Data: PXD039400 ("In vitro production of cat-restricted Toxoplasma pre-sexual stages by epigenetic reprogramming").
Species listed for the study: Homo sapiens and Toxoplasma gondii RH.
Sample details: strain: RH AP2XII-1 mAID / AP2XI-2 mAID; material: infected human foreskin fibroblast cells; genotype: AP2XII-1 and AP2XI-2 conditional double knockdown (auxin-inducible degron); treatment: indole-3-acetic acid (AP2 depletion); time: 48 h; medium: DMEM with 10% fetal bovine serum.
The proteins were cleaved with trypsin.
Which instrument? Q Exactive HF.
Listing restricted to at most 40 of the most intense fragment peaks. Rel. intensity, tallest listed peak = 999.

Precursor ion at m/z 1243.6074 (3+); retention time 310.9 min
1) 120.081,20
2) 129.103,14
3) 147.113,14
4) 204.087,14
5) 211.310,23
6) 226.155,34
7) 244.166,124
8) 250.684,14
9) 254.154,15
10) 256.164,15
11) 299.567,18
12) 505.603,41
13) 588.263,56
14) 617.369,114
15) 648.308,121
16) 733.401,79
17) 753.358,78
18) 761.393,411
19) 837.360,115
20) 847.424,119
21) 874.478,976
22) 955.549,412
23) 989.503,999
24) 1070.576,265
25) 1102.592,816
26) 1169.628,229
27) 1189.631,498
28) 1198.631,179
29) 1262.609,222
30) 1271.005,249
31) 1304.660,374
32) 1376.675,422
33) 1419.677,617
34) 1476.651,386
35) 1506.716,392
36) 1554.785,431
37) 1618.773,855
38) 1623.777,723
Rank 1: RSEFQLIDLSDDGFC(+57.02)TLLLENGETKDDLM(+15.99)LPK
Reliability: confident, 99%
Competing matches: nothing close
PTMs: carbamidomethylation on C15 and oxidation on M29; Formula: C161H258N40O57S2; Precursor error: +1.1 ppm; Matched intensity: 64%; Bond coverage: 15 of 31
What each peak is:
m/z 147.113: y1 +K
m/z 244.166: y2 +P
m/z 617.369: y5 +LM(+15.99)L
m/z 847.424: y7 +DD
m/z 1376.675: y12
m/z 753.358: y13(2+) +E
m/z 648.308: b5
m/z 761.393: b6 +L
m/z 874.478: b7 +I
m/z 989.503: b8 +D
m/z 1102.592: b9 +L
m/z 1189.631: b10 +S
m/z 1304.660: b11 +D
m/z 1419.677: b12 +D
m/z 1623.777: b14 +GF
m/z 129.103: y1-H2O
m/z 226.155: y2-H2O
m/z 1198.631: y11-CH4SO
m/z 733.401: a6
m/z 120.081: Imm-F